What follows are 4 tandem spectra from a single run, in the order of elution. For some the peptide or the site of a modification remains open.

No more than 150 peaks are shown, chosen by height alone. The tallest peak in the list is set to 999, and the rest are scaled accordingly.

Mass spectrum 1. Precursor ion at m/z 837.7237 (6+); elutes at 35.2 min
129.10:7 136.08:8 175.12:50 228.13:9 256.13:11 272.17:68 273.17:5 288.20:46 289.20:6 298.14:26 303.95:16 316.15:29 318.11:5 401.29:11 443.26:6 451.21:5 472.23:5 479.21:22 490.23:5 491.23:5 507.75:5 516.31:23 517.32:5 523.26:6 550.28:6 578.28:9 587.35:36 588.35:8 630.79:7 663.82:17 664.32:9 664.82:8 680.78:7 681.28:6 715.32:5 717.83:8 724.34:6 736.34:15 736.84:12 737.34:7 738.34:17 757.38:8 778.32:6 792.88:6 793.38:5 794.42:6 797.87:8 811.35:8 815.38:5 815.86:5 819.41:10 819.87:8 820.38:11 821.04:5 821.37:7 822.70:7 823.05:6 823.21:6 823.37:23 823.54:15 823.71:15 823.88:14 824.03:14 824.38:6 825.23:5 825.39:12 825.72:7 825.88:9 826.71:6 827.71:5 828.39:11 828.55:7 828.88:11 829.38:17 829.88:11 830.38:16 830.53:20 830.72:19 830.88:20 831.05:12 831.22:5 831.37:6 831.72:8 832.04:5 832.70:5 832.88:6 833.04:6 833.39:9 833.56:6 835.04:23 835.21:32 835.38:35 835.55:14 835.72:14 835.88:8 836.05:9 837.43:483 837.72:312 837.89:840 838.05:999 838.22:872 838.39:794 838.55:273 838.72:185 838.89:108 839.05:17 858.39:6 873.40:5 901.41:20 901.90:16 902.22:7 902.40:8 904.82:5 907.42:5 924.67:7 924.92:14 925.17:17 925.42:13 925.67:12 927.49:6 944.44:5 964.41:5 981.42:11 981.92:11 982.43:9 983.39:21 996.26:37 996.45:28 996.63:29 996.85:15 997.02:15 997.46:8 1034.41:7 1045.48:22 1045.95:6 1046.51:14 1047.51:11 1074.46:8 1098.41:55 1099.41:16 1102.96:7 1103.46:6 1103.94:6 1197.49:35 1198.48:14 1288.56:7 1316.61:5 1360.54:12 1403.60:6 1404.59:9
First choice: no confident match

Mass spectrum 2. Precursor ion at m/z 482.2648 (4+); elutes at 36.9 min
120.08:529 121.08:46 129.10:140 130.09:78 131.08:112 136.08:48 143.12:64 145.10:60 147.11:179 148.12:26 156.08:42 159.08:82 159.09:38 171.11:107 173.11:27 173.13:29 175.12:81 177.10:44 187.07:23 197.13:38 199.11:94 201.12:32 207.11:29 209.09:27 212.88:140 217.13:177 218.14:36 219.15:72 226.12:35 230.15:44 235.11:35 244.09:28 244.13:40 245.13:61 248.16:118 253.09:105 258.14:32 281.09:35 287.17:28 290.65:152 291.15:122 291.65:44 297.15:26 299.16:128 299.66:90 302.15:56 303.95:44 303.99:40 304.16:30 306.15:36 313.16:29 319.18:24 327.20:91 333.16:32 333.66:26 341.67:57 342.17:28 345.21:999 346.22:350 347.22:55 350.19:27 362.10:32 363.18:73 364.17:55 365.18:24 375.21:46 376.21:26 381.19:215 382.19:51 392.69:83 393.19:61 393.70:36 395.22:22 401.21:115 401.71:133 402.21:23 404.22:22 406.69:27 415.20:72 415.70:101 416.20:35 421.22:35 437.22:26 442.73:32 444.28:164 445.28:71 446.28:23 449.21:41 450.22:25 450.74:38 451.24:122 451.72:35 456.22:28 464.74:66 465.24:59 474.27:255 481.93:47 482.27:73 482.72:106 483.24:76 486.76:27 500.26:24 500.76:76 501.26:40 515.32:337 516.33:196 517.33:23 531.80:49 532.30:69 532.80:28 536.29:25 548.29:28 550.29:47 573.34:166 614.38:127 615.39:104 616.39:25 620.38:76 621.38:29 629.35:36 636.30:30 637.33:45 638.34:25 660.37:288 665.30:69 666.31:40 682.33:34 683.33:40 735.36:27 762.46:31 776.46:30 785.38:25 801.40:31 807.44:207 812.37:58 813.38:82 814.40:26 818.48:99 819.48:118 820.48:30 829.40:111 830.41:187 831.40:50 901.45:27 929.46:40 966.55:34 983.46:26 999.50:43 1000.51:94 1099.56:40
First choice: no peptide assigned
Part of the spectrum fits: KDHPFGFVAVPTK, charge 3, m/z 481.60; its peaks: y1 147.11, b2 244.13, y2 248.16, y3 345.21, b3 381.19, y4 444.28, y5 515.32, y6 614.38, b6 682.33, y8 818.48, b7 829.40, b9 999.50

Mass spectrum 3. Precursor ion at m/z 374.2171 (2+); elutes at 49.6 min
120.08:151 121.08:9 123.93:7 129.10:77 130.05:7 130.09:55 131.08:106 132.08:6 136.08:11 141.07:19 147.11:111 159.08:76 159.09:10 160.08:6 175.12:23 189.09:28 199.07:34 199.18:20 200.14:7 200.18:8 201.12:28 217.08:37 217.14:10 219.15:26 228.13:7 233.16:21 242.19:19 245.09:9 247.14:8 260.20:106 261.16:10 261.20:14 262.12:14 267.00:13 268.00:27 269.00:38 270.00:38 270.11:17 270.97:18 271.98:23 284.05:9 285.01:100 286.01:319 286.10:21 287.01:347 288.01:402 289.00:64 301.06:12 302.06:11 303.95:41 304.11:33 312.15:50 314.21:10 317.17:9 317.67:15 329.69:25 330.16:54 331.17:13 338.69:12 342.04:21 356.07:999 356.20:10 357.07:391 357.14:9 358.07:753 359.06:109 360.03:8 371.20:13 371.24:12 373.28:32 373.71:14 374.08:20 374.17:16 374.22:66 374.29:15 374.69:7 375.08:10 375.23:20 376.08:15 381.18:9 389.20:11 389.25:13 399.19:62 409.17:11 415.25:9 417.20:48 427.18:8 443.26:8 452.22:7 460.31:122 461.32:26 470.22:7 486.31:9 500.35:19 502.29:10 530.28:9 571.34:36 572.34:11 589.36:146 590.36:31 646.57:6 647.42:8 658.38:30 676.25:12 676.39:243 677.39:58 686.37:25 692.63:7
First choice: ESSILAK
How sure: very low, 25%
Other candidates: SLESALK (very low, 15%)
Different peptides fit this precursor.
Peak assignments for the first candidate:
y1: 147.11
b2: 217.08
b3: 304.11
b4: 417.20
b5: 530.28
y1-18: 129.10
y1-17: 130.09
y2-18: 200.14
y2-17: 201.12
y3-17: 314.21
b2-18: 199.07
b3-18: 286.10
b4-18: 399.19
a2: 189.09
a4: 389.20
a5: 502.29

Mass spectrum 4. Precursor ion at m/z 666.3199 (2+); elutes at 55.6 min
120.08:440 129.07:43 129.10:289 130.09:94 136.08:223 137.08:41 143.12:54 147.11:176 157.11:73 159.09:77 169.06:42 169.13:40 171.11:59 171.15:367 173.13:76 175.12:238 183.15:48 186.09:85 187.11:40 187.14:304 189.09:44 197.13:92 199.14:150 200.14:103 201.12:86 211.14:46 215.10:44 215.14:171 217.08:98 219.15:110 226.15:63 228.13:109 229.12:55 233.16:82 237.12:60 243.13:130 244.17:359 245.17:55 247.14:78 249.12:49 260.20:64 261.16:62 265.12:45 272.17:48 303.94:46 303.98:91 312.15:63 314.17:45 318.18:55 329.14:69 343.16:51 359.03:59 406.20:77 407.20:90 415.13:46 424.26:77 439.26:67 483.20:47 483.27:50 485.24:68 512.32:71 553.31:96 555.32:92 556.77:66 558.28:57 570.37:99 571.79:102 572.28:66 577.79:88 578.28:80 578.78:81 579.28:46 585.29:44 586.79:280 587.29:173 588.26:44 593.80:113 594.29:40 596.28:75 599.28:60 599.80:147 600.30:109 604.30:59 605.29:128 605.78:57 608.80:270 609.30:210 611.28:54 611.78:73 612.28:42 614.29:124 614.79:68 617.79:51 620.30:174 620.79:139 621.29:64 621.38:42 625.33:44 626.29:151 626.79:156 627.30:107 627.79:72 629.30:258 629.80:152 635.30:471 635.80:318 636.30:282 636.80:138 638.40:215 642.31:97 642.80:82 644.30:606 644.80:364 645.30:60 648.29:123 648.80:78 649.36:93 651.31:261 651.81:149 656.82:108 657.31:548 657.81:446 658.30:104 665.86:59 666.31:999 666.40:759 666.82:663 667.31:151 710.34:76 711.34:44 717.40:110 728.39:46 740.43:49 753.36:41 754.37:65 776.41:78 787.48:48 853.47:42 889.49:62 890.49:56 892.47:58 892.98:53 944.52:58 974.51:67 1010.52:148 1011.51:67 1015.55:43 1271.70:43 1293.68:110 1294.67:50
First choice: no reliable match

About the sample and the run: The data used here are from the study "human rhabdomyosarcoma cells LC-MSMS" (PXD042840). The specimen is from Homo sapiens. Conditions of this sample: run type: blank. Enzyme: trypsin. Precursors were fragmented using HCD; instrument: Q Exactive HF.